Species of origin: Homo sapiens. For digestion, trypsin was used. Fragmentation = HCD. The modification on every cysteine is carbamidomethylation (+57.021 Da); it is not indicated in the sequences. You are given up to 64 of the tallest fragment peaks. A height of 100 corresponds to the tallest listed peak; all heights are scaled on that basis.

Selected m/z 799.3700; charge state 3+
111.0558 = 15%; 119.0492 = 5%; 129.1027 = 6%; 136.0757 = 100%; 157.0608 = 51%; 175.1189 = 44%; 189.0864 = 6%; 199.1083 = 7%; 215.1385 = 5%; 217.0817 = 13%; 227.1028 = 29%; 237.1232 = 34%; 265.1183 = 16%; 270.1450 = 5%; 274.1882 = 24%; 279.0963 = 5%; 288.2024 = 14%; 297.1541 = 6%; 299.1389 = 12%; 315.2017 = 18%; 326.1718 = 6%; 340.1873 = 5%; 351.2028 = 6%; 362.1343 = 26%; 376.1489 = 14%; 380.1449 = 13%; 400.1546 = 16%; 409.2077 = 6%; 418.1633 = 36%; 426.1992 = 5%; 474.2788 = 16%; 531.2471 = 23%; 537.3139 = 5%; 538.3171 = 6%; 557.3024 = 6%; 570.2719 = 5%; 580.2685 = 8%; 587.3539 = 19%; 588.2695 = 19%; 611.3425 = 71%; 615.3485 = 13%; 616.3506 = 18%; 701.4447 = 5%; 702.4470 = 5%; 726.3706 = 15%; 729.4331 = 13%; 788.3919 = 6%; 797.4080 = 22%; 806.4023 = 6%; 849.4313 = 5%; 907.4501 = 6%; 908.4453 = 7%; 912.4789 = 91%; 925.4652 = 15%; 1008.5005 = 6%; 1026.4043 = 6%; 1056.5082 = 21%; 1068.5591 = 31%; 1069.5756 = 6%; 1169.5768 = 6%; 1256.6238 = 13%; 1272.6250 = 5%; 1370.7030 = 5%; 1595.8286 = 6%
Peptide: [+42.0106]-DTYYDTPELSLMQADHWLR
Match confidence: confident, 99%
Runners-up: none
Molecular formula: C107H154N26O35S
Calculated monoisotopic mass: 2395.0791 Da
Error: +3.8 ppm
Protein: Thiamine-triphosphatase (THTPA, Q9BU02)
Neutral mass: 2395.088 Da
Order not shown by the fragments: D1-L9, S10-L11
Explained peaks: 136.0757 -> imm(Y), 611.3425 -> y4, 175.1189 -> y1, 362.1343 -> int(YDT-H2O), 797.4080 -> y6, 1056.5082 -> y8, 474.2788 -> y3, 726.3706 -> y5, 925.4652 -> y7, 288.2024 -> y2, 380.1449 -> int(YDT), 1256.6238 -> y10, 908.4453 -> y7-NH3, 907.4501 -> y7-H2O, 340.1873 -> int(PEL)